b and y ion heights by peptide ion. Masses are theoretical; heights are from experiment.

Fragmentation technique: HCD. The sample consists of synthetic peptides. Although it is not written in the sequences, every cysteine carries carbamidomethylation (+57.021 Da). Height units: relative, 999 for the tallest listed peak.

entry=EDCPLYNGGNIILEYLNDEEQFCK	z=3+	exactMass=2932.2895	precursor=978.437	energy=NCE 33
n & m/z & Rel. Int. & annotation \\
1 & 147.113 & 544 & y1 \\
2 & 245.077 & 267 & b2 \\
3 & 307.143 & 657 & y2 \\
4 & 405.107 & 514 & b3 \\
5 & 454.212 & 632 & y3 \\
6 & 582.270 & 416 & y4 \\
7 & 711.313 & 354 & y5 \\
8 & 778.308 & 356 & b6 \\
9 & 955.383 & 328 & y7 \\
10 & 1069.426 & 999 & y8 \\
11 & 1233.521 & 390 & b11 \\
12 & 1345.573 & 458 & y10 \\
13 & 1346.604 & 382 & b12 \\
14 & 1587.700 & 443 & y12 \\
15 & 1588.731 & 321 & b14 \\

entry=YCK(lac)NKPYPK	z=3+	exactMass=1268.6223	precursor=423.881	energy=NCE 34
n & m/z & Rel. Int. & annotation \\
1 & 147.113 & 181 & y1 \\
2 & 244.166 & 999 & y2 \\
3 & 252.644 & 48 & y4++ \\
4 & 373.713 & 13 & y6++ \\
5 & 407.229 & 106 & y3 \\
6 & 473.771 & 95 & y7++ \\
7 & 504.282 & 245 & y4 \\
8 & 632.377 & 55 & y5 \\
9 & 746.420 & 134 & y6 \\
10 & 946.536 & 15 & y7 \\

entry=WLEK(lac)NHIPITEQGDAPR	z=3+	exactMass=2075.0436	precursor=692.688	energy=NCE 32
n & m/z & Rel. Int. & annotation \\
1 & 175.119 & 293 & y1 \\
2 & 272.172 & 666 & y2 \\
3 & 315.168 & 83 & b4++ \\
4 & 322.162 & 48 & y6++ \\
5 & 343.209 & 508 & y3 \\
6 & 372.190 & 35 & b5++ \\
7 & 437.207 & 12 & y8++ \\
8 & 440.719 & 221 & b6++ \\
9 & 497.261 & 38 & b7++ \\
10 & 515.257 & 281 & y5 \\
11 & 542.275 & 164 & y10++ \\
12 & 598.817 & 31 & y11++ \\
13 & 629.329 & 46 & b4 \\
14 & 643.316 & 227 & y6 \\
15 & 743.372 & 35 & b5 \\
16 & 772.358 & 129 & y7 \\
17 & 809.915 & 14 & b13++ \\
18 & 824.426 & 7 & y14++ \\
19 & 873.406 & 338 & y8 \\
20 & 880.431 & 372 & b6 \\
21 & 888.947 & 124 & y15++ \\
22 & 945.489 & 99 & y16++ \\
23 & 986.490 & 81 & y9 \\
24 & 993.515 & 114 & b7 \\
25 & 1083.543 & 999 & y10 \\
26 & 1090.568 & 12 & b8 \\
27 & 1196.627 & 41 & y11 \\
28 & 1203.652 & 39 & b9 \\
29 & 1304.700 & 37 & b10 \\
30 & 1333.686 & 61 & y12 \\
31 & 1447.729 & 50 & y13 \\